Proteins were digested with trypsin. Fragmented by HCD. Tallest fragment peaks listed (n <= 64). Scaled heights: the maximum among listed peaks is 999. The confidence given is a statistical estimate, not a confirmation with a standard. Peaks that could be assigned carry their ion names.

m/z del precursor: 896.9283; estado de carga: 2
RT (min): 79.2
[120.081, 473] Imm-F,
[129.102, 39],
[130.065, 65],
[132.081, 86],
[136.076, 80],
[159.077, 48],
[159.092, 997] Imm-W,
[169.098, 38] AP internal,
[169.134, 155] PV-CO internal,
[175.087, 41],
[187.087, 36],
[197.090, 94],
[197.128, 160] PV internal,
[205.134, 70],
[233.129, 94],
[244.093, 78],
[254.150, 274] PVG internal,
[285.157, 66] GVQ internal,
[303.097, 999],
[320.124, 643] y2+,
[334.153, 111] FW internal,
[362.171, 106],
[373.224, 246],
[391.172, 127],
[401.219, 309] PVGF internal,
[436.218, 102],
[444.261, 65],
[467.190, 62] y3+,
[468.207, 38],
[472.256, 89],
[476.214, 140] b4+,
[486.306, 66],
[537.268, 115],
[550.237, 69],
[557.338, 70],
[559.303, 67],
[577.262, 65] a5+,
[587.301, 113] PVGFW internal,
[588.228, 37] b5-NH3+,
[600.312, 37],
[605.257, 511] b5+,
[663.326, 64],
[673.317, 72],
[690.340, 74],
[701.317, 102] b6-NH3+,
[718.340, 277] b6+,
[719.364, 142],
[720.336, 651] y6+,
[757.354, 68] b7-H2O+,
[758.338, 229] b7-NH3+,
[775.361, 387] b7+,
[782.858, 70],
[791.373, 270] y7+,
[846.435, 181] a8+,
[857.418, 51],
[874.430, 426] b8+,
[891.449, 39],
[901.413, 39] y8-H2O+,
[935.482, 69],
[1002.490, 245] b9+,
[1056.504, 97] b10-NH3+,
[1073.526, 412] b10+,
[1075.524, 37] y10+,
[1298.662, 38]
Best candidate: AFEQELGVQAPVGFWD
Match confidence: high, 99%
Formula: C84H117N19O25; Precursor error: -2.6 ppm; Bonds covered: 9 of 15; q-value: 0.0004; Measured neutral mass: 1791.842 Da; Termini: one end was not made by the enzyme